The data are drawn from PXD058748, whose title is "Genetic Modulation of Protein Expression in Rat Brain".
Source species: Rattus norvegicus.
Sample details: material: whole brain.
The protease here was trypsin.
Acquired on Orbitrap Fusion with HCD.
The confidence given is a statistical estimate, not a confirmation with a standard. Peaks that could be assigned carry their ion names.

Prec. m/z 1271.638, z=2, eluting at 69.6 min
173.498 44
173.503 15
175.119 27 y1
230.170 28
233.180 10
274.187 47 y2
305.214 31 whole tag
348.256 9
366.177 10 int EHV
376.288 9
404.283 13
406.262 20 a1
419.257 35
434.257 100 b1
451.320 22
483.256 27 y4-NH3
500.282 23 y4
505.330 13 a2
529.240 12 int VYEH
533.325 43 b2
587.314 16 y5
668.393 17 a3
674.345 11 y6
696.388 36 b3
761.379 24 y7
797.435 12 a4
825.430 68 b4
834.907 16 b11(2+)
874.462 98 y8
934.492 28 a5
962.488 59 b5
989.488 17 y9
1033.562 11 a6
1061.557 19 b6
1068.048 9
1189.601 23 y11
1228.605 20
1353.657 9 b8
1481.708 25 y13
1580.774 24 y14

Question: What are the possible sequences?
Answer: {"(tmtpro)-EVYEHVYETVDISSSPEVR": "99%"}

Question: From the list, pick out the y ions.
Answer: y1, y2, y4, y5, y6, y7, y8, y9, y11, y13 and y14.

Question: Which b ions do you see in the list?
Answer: b1, b2, b3, b4, b5, b6, b8 and b11.

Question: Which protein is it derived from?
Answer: Protein lin-7 homolog C (Lin7c, Q792I0), residues 52 to 70.